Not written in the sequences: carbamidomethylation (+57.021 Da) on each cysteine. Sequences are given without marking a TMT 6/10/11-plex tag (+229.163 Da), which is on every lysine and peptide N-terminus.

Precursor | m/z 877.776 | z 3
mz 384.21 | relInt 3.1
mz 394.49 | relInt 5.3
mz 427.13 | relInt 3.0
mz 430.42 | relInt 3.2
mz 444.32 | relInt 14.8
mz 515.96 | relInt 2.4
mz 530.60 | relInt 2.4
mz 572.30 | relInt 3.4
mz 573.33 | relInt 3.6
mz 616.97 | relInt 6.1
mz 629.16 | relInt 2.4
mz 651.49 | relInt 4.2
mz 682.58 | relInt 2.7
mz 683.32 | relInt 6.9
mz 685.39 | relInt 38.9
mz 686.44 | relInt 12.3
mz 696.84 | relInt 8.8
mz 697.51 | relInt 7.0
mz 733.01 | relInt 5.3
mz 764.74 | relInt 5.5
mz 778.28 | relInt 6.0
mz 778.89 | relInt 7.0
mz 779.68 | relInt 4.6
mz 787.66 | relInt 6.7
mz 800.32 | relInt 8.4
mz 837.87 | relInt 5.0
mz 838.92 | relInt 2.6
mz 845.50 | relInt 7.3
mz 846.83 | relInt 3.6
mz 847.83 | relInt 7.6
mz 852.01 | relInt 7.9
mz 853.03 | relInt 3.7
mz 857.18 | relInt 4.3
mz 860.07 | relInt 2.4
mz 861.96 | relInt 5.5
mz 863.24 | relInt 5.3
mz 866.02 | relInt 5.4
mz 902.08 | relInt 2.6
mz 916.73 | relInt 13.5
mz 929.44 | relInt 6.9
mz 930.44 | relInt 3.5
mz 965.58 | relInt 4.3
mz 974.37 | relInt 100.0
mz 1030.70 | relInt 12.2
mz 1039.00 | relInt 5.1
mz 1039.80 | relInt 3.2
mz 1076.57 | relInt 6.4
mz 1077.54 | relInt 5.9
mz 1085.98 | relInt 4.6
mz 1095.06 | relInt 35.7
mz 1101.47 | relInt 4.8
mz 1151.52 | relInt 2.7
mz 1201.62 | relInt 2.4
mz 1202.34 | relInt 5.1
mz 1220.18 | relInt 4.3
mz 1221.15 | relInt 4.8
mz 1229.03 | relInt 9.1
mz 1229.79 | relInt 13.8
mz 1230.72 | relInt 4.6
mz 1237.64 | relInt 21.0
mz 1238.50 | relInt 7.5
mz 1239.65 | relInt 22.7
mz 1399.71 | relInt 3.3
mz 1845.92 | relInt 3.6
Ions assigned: 444.32 (y4), 572.30 (y5), 685.39 (y6), 800.32 (y7), 929.44 (y8), 1076.57 (y9), 1239.65 (y10), 1399.71 (y11), 430.42 (b2), 787.66 (b3), 394.49 (b3^2), 616.97 (b8^2), 696.84 (b9^2), 852.01 (b11^2), 916.73 (b12^2), 974.37 (b13^2), 1229.03 (b18^2), 1220.18 (b18-H2O^2), 1030.70 (b14^2 or a6), 686.44 (y6 isotope), 930.44 (y8 isotope)
Candidate: TVKPSSSSCYFEDLQPGDR (very strong)
Modified residues: only the fixed ones
Molecular formula: C108[13C]8H181N27[15N]2O38S
Calculated mass: 2630.3052 Da
Share of listed intensity explained: 54%
Organism: Paratrimastix pyriformis
Measured neutral mass: 2630.306 Da
Termini: one end was not made by the enzyme
Residues whose order the peaks leave open: T1-V2, P4-S8, P16-D18

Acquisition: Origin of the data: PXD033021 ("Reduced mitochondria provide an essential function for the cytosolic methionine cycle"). Biological source: Paratrimastix pyriformis. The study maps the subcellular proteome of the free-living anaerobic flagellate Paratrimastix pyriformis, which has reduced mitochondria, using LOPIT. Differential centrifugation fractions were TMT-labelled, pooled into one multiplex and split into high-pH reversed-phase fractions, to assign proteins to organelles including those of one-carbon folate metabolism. The sample: material: cells; tmt channels: differential centrifugation subcellular fractions (LOPIT). Proteolytic enzyme: trypsin. Mass spectrometer: Orbitrap Fusion. Fragmentation method: CID. Fragment masses are of low resolution, good to about 0.5 m/z.